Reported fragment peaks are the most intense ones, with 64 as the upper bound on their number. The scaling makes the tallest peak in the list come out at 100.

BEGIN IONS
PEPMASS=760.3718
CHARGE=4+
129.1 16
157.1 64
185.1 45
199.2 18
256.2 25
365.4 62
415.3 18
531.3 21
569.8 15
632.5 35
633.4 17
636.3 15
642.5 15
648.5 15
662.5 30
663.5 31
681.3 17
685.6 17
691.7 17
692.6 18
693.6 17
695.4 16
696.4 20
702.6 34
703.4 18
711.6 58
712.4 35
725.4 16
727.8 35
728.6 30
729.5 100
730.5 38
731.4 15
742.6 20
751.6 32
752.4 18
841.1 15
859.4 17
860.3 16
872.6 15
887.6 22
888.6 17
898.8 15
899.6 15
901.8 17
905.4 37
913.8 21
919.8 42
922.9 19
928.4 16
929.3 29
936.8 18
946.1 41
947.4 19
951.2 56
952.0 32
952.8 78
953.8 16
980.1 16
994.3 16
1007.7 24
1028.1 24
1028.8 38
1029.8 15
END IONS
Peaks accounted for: none
Proposed peptides: unassigned

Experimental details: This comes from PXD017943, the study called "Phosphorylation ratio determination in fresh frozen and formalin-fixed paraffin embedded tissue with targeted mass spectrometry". Sampled organism(s): Homo sapiens. Conditions of this sample: material: fresh frozen brain tissue; clinical group: normal brain. Spectrometer: Orbitrap Fusion Lumos. The fragment scans are low resolution (about ±0.5 m/z).